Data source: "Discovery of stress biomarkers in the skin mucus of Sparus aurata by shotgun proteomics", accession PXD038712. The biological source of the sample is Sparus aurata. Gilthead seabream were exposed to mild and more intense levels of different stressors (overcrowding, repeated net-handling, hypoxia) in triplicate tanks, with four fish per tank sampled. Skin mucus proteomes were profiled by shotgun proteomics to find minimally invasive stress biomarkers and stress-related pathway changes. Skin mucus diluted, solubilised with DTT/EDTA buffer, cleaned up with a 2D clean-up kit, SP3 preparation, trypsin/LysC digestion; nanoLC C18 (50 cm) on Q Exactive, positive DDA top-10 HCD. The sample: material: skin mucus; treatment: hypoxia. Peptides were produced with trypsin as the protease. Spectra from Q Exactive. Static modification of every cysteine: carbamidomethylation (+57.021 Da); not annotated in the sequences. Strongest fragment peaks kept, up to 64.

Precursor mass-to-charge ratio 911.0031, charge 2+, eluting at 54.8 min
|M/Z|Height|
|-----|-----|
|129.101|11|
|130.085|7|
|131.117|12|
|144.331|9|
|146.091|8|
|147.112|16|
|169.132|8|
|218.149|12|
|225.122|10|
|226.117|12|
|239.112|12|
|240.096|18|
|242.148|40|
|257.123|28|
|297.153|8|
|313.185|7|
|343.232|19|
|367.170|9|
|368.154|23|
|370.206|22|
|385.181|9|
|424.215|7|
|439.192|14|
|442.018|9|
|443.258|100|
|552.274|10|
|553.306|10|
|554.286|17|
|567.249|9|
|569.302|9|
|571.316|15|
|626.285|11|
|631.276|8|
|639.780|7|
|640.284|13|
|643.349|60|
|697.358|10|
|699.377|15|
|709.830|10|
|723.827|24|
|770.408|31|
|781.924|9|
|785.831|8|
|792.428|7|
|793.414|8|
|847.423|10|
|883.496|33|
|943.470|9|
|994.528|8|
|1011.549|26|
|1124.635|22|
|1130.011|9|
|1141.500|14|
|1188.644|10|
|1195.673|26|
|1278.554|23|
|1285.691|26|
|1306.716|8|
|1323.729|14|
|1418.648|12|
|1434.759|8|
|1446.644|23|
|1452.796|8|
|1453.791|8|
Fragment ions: 147.112: y(1); 218.149: y(2); 443.258: y(4); 571.316: y(5); 699.377: y(6); 770.408: y(7); 883.496: y(8); 1011.549: y(9); 1124.635: y(10); 1195.673: y(11); 1323.729: y(12); 242.148: b(2); 370.206: b(3); 697.358: b(6); 129.101: y(1)-H2O; 130.085: y(1)-NH3; 554.286: y(5)-NH3; 994.528: y(9)-NH3; 1434.759: y(13)-NH3; 225.122: b(2)-NH3; 792.428: b(7)-H2O; 793.414: b(7)-NH3; 226.117: int QP; 257.123: int QQ; 297.153: int PQA; 313.185: int QAL; 385.181: int QQQ
Best candidate: LQQQQALQLAQQPQAK (very strong, 99%)
Mass error: +0.7 ppm | Share of listed intensity explained: 51% | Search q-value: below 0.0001 | Measured neutral mass: 1819.992 Da | Stretches of unproven order: L1-Q2, P13-Q14